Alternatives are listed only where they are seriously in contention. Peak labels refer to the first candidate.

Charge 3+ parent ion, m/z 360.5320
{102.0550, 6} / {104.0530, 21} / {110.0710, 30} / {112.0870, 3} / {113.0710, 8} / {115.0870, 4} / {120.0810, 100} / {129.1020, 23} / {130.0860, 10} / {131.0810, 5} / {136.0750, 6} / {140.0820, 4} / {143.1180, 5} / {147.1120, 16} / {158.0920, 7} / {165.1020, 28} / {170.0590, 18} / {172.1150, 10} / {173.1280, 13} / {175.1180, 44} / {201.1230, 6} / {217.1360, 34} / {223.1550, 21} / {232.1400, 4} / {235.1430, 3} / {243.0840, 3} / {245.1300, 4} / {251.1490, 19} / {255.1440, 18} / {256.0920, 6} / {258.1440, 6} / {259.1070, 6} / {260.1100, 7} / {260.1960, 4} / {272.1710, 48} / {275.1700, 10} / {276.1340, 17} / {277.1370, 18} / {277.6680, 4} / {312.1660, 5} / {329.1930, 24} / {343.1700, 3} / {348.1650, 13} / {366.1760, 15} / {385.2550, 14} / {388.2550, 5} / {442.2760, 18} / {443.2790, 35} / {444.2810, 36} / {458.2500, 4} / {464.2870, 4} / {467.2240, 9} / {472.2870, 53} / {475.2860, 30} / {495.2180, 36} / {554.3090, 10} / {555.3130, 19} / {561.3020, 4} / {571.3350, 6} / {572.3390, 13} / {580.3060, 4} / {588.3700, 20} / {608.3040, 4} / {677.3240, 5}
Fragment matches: 472.2870 y4, 272.1710 y2, 175.1180 y1, 495.2180 b4, 110.0710 imm(H), 223.1550 a2, 251.1490 b2, 255.1440 y2-17, 366.1760 b3, 385.2550 y3, 467.2240 a4, 158.0920 y1-17, 102.0550 imm(E), 677.3240 b6-18, 608.3040 b5, 580.3060 a5, 112.0870 imm(R-17)
Leading candidate: HIDELSLPR, near certain, 99%
Chemical formula: C47H78N14O15 | Calculated monoisotopic mass: 1078.5771 Da | Precursor error: -2.7 ppm | Explained intensity: 34% | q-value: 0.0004 | Precursor neutral mass: 1078.574 Da | Residues whose order the peaks leave open: H1-I2

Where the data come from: The proteins were cleaved with trypsin. Measured on Q Exactive HF-X.